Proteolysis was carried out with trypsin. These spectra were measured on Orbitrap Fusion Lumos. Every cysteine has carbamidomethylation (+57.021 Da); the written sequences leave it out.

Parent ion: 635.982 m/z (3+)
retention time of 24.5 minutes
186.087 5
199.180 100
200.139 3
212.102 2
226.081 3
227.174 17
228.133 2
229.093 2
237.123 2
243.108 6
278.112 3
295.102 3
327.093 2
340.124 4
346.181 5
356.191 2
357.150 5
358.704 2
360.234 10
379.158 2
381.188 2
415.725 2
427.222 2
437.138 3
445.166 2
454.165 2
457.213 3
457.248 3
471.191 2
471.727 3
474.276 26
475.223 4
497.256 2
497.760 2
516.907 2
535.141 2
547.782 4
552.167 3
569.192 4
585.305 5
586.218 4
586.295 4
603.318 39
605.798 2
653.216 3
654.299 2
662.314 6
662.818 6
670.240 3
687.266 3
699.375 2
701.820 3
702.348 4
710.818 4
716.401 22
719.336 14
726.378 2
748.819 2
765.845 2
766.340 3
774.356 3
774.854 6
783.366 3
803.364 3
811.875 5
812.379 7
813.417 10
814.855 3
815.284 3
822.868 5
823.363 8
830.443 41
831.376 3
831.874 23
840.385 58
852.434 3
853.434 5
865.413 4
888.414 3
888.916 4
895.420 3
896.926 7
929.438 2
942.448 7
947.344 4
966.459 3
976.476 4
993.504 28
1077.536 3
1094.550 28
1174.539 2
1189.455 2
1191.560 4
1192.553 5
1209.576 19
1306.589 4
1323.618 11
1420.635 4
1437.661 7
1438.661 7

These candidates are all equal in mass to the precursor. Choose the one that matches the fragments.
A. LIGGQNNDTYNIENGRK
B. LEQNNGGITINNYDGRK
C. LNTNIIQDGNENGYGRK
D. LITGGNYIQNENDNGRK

A, i.e. LIGGQNNDTYNIENGRK. Totals of matched b and y ions: 22 for A, 2 for B, 3 for C and 5 for D.

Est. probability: 99%
Peak annotations:
m/z 186.087: GQ internal
m/z 199.180: a2
m/z 200.139: NI-28 internal
m/z 227.174: b2
m/z 228.133: NI internal
m/z 229.093: NN internal
m/z 243.108: QN internal
m/z 278.112: YN internal
m/z 356.191: IGGQ internal
m/z 357.150: QNN internal
m/z 358.704: y6(2+)
m/z 360.234: y3
m/z 379.158: TYN internal
m/z 415.725: y7(2+)
m/z 445.166: NNDT internal
m/z 457.213: ENGR internal
m/z 457.248: y4-17
m/z 474.276: y4
m/z 497.256: y8(2+)
m/z 497.760: y8(2+)+i
m/z 547.782: y9(2+)
m/z 585.305: y5-18
m/z 586.295: y5-17
m/z 603.318: y5
m/z 662.314: y11(2+)
m/z 662.818: y11(2+)+i
m/z 699.375: y6-17
m/z 710.818: y12-17(2+)
m/z 716.401: y6
m/z 719.336: y12(2+)
m/z 774.356: y13-18(2+)
m/z 774.854: y13-17(2+)
m/z 783.366: y13(2+)
m/z 803.364: y14-17(2+)
m/z 811.875: y14(2+)
m/z 812.379: b8
m/z 813.417: y7-17
m/z 830.443: y7
m/z 831.376: y15-18(2+)
m/z 831.874: y15-17(2+)
m/z 840.385: y15(2+)
m/z 888.414: y16-17(2+)
m/z 888.916: y16-17(2+)+i
m/z 895.420: b9-18
m/z 896.926: y16(2+)
m/z 976.476: y8-17
m/z 993.504: y8
m/z 1077.536: y9-17
m/z 1094.550: y9
m/z 1191.560: y10-18
m/z 1192.553: y10-17
m/z 1209.576: y10
m/z 1306.589: y11-17
m/z 1323.618: y11
m/z 1420.635: y12-17
m/z 1437.661: y12
m/z 1438.661: y12+i